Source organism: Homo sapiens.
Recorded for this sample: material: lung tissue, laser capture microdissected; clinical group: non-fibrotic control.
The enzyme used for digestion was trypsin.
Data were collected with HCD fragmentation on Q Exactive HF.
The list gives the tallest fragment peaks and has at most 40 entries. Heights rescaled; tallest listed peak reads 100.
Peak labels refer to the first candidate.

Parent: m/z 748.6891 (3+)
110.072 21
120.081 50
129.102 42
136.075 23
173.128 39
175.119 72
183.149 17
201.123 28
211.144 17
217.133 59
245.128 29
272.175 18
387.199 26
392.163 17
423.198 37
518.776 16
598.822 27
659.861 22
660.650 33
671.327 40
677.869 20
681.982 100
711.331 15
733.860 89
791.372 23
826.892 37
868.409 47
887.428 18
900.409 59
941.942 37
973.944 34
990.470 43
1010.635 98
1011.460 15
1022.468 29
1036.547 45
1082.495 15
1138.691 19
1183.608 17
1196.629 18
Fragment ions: y17^3 681.982; y12^2 733.860; y1 175.119; y15^2 900.409; int. PF-CO 217.133; Imm-F 120.081; y15-CH4SO^2 868.409; y17-CH4SO^2 990.470; y5 671.327; a2 173.128; y14^2 826.892; y16-CH4SO^2 941.942; y16^2 973.944; y17^2 1022.468; int. PF 245.128; b2 201.123; y3 387.199; y13^2 791.372; Imm-H 110.072; int. PFM(+15.99) 392.163; y9 1082.495; y8 1011.460
Interpretation: LSPFM(+15.99)ADIRDAPQDFHPDR
How sure: firm, 99%
Molecular formula: C98H146N28O31S
Theoretical neutral mass: 2243.0430 Da
Precursor mass error: +1.1 ppm
Share of listed intensity explained: 64%
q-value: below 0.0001
Observed mass: 2243.045 Da
Residues the ladder does not order: L1-S2, I8-D10, P12-D14, F15-H16, P17-D18